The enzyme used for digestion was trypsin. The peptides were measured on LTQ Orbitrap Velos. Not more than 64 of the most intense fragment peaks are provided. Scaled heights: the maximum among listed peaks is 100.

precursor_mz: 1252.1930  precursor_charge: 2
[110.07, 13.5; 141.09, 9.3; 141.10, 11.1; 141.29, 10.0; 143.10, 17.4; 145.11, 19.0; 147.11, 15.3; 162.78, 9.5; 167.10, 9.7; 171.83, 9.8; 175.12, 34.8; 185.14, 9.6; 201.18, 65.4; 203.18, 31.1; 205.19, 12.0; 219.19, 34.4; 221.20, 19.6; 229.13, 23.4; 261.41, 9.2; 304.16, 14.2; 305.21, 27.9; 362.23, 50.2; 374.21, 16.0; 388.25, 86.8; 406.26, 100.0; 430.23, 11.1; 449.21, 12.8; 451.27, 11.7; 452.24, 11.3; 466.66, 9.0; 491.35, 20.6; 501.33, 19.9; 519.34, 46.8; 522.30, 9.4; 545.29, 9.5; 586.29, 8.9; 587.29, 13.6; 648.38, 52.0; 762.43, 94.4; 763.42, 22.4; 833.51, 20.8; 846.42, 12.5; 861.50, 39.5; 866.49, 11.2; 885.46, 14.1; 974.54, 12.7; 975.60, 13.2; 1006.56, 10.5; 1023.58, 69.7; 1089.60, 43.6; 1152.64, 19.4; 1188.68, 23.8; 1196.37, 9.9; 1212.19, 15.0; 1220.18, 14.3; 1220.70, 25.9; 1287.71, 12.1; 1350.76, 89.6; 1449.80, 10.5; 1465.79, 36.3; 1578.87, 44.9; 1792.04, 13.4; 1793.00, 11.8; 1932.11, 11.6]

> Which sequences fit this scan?
[+304.2054]-TLENVLDVVEGM[+15.9949]K[+304.2054]FER (very strong, 99%)

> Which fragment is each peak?
ion	m/z
y1	175.12
y2	304.16
b1	406.26
b2	519.34
b3	648.38
b4	762.43
b5	861.50
b7	1089.60
b8	1188.68
y4-17	866.49
y6-64	1023.58
y9-64	1350.76
y10-64	1465.79
y11-64	1578.87
b2-18	501.33
a2	491.35
a5	833.51
parent-64(2+)	1220.18
cleaved tag	305.21

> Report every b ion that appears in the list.
b1, b2, b3, b4, b5, b7 and b8.

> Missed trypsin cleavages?
Uncut after K13; total 1.

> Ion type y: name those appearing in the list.
y1 and y2.

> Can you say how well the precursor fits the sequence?
The m/z should be 1252.1879 in theory, so the error is +4.0 ppm.